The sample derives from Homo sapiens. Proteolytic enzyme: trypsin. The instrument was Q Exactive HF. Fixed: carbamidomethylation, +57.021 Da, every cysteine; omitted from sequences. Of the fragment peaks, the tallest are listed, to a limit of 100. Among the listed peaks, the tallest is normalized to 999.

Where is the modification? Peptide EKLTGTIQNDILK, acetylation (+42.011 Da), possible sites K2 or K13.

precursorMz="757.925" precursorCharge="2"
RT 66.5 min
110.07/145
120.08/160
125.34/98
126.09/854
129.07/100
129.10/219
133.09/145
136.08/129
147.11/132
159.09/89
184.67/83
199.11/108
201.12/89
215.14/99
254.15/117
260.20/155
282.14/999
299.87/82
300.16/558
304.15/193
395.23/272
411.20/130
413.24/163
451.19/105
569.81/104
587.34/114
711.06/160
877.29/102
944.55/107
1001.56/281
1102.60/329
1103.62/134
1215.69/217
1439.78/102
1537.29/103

The fragment evidence, b2 at 300.16, y9 at 1001.56 and y10 at 1102.60, agrees with K2 but not with K13. The modification is located at K2, i.e. EK[Acetyl]LTGTIQNDILK.

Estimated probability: 0.85
Competing matches: [Acetyl]-EKLTGTIQNDILK (confidence 0.15)
What each peak is (top candidate): 147.11 y1; 260.20 y2; 944.55 y8; 1001.56 y9; 1102.60 y10; 1215.69 y11; 300.16 b2; 413.24 b3; 129.10 y1-H2O; 282.14 b2-H2O; 395.23 b3-H2O; 215.14 internal-LT; 126.09 imm(K(ac)-NH3)